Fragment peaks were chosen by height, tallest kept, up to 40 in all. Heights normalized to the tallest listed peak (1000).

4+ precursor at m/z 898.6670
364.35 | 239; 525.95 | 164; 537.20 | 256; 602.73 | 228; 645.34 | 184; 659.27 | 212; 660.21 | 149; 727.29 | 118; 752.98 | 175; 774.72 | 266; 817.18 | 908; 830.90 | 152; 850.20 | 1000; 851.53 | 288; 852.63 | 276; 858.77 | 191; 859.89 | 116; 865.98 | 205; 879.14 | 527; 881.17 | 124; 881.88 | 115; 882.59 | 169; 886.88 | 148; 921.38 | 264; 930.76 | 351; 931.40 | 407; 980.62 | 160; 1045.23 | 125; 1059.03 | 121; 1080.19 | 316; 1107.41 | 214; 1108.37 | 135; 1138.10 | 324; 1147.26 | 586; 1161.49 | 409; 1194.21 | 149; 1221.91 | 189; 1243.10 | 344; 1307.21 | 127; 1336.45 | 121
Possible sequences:
#1 [TMT6plex]-LRSY[Phospho]EDMIGEEVPSDQYYWAPLAQHER (0.90)
#2 [TMT6plex]-LRS[Phospho]YEDMIGEEVPSDQYYWAPLAQHER (0.10)
Localization is not certain.
PTMs: a TMT 6/10/11-plex tag on the N-terminus and phosphorylation on Y4
Formula: C154[13C]4H233N39[15N]O52PS
Calculated monoisotopic mass: 3590.6380 Da
Explained intensity: 54%
Cleavages seen: 11 of 26
Protein: Catenin delta-1 (CTNND1, O60716)
Organism: Homo sapiens
Precursor neutral mass: 3590.639 Da
Order not shown by the fragments: L1-D6, G9-E11, S14-Q16, P21-R27
Annotation for the first candidate: 850.20: y7, 921.38: y8, 1107.41: y9, 882.59: y14^2, 931.40: y15^2, 980.62: y16^2, 1138.10: y19^2, 1194.21: y20^2, 537.20: b6^2, 602.73: b7^2, 659.27: b8^2, 817.18: b11^2, 1080.19: b16^2, 1161.49: b17^2, 1243.10: b18^2, 1336.45: b19^2, 1045.23: y17^2 or a6, 1108.37: y9 isotope

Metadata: Source organism: Homo sapiens. Digestion protease: trypsin. Instrument: Orbitrap Fusion Lumos; fragmentation: CID. Fragment m/z values are accurate only to about 0.5.